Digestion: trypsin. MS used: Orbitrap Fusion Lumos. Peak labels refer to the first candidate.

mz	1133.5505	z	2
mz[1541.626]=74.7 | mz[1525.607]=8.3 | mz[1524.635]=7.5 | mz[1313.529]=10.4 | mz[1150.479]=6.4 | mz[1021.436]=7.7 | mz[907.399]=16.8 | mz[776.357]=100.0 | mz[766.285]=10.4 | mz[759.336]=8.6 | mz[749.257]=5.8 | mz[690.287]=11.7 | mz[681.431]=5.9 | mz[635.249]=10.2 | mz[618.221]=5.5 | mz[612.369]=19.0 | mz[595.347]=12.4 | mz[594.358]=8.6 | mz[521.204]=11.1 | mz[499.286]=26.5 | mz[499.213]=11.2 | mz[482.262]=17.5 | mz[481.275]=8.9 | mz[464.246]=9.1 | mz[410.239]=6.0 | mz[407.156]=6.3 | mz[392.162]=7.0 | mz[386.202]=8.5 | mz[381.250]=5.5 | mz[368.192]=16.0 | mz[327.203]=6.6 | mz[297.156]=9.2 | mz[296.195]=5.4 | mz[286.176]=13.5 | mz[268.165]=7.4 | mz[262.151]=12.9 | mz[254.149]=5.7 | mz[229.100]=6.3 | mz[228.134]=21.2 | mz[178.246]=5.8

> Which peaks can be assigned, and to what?
776.357 y7+; 907.399 y8+ +M; 1021.436 y9+ +N; 1150.479 y10+ +E; 1313.529 y11+ +Y; 1541.626 y13+ +PM; 228.134 b2+ +IN; 327.203 b3+ +V; 499.286 b5+ +TA; 612.369 b6+ +L; 759.336 y7-NH3+; 1524.635 y13-NH3+; 410.239 b4-H2O+; 481.275 b5-H2O+; 482.262 b5-NH3+; 594.358 b6-H2O+; 595.347 b6-NH3+; 229.100 internal PM; 268.165 internal TAL-H2O; 286.176 internal TAL; 386.202 internal NVTA; 392.162 internal PMY; 407.156 internal YEN; 499.213 internal PSENA; 521.204 internal PMYE; 635.249 internal PMYEN; 766.285 internal PMYENM

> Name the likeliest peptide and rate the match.
INVTALLPMYENMPSENAMK
Confidence: very strong, 99%
Competing matches: n/a

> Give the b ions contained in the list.
b2, b3, b5 and b6.

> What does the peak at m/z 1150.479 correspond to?
The ion y10+ accounts for m/z 1150.479: the last 10 residues (ENMPSENAMK), charge 1+.

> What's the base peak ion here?
The ion y7+ gives the peak at m/z 776.357; it corresponds to the last 7 residues (PSENAMK), charge 1+.

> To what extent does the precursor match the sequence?
The theoretical m/z is 1133.5495, which gives an error of +0.9 ppm.